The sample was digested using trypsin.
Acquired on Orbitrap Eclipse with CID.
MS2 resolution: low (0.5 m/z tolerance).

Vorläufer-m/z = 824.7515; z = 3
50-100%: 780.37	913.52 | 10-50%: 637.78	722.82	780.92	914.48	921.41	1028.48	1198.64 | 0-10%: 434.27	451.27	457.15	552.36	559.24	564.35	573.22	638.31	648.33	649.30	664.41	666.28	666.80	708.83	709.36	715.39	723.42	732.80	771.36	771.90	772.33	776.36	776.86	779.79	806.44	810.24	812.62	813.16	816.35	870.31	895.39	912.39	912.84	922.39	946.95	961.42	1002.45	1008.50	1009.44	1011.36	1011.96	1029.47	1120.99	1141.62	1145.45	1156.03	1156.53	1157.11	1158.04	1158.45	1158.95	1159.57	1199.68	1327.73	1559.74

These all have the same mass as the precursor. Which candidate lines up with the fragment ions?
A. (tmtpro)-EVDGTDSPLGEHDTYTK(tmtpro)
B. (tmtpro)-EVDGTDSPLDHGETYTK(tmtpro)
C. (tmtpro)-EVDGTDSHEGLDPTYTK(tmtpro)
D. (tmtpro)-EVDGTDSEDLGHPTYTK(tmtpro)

Choice C ((tmtpro)-EVDGTDSHEGLDPTYTK(tmtpro)).

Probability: 99%
Peak identities: 451.27 y1+; 552.36 y2+; 564.35 b8-H2O++; 573.22 b8++; 637.78 b9++; 648.33 b3+; 649.30 b3+ isotope; 664.41 y9++; 666.28 b10++; 715.39 y3+; 722.82 b11++; 771.36 b12-H2O++; 776.36 y11++; 780.37 b12++; 806.44 b5+; 816.35 y4+; 912.84 y14++; 913.52 y5+; 914.48 y5+ isotope; 921.41 b6+; 922.39 b6+ isotope; 1008.50 b7+; 1009.44 b7+ isotope; 1028.48 y6+; 1029.47 y6+ isotope; 1141.62 y7+; 1145.45 b8+; 1198.64 y8+; 1199.68 y8+ isotope; 1327.73 y9+; 1559.74 b12+